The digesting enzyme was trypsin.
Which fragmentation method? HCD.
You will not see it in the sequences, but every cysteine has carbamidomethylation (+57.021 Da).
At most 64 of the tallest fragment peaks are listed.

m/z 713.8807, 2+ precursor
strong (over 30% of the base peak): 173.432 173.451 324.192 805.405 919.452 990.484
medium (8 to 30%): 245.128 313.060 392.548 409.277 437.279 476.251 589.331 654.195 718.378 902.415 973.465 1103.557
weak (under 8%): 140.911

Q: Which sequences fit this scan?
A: [-17.0265]-QLVLANSELTEAR 99%

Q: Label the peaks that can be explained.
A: 324.192 is b(3) | 437.279 is b(4) | 476.251 is y(4) | 589.331 is y(5) | 718.378 is y(6) | 805.405 is y(7) | 902.415 is y(8)-NH3 | 919.452 is y(8) | 973.465 is y(9)-NH3 | 990.484 is y(9) | 1103.557 is y(10)

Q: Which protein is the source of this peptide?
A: Coiled-coil domain-containing protein 158 (Ccdc158, Q8CDI6), residues 349 to 361.